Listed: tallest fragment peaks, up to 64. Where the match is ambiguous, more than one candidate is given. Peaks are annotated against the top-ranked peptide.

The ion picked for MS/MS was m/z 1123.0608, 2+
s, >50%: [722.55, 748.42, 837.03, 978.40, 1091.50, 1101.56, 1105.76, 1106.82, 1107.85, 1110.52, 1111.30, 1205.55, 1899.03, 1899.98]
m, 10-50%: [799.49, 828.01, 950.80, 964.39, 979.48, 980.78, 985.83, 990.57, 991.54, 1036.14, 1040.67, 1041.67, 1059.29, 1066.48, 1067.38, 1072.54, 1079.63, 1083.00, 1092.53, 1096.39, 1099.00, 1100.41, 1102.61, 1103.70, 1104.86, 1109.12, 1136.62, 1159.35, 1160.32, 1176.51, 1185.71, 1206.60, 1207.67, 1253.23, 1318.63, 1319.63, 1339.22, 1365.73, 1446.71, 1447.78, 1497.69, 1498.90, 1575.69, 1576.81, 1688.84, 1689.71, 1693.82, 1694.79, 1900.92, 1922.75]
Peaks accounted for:
748.42 y6
990.57 y8
1205.55 y10
1318.63 y11
1446.71 y12
1575.69 y13
1688.84 y14
1899.03 y16
985.83 y17²⁺
799.49 b7
1497.69 b13
1040.67 b9 or y18-H2O²⁺
1206.60 y10+i
1447.78 y12+i
1576.81 y13+i
1689.71 y14+i
1899.98 y16+i
Candidate sequences:
1) M(+15.99)QAPILEQLSQEIDEDELK, probability 90%
Modifications: oxidation on M1
Precursor mass error: +10.6 ppm
Matched intensity: 27%
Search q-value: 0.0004
Precursor neutral mass: 2244.107 Da
Stretches of unproven order: M1-Q2, P4-I5, S10-Q11, E12-I13, D14-K19

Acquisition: Species in the dataset: Streptococcus agalactiae FSL S3-026 and Streptococcus dysgalactiae subsp. equisimilis SK1249. The digestion used trypsin. MS2 resolution: low (0.5 m/z tolerance).